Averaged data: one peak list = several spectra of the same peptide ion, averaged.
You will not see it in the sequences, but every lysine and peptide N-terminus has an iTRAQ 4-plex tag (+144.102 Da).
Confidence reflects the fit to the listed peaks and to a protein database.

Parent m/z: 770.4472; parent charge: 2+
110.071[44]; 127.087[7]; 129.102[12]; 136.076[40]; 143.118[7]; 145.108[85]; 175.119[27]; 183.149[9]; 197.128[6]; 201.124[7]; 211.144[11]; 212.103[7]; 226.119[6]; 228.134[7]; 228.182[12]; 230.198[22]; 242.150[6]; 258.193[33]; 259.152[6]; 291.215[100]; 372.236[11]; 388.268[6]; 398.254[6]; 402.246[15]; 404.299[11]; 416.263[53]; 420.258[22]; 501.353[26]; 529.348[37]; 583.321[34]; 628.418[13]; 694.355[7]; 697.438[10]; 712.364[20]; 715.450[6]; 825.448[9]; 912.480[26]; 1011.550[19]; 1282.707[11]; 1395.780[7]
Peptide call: LTGIVSIEYEK
Reliability: 99%
Molecular formula: C65[13C]6H118N14[15N]2O21; Monoisotopic mass: 1538.8799 Da; Bonds covered: 9 of 10; Order not fixed by the main ion series: T2-G3
Marked peaks: 136.08 is imm(Y), 145.11 is cleaved tag, 201.12 is internal SI, 230.20 is a1, 258.19 is b1, 291.22 is y1, 388.27 is a3, 398.25 is b3-H2O, 402.25 is y2-H2O, 416.26 is b3, 420.26 is y2, 501.35 is a4, 529.35 is b4, 583.32 is y3, 628.42 is b5, 694.36 is y4-H2O, 697.44 is b6-H2O, 712.36 is y4, 715.45 is b6, 825.45 is y5, 912.48 is y6, 1011.55 is y7, 1282.71 is y10

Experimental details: The sample material stems from Plasmodium falciparum. Ions fragmented via HCD.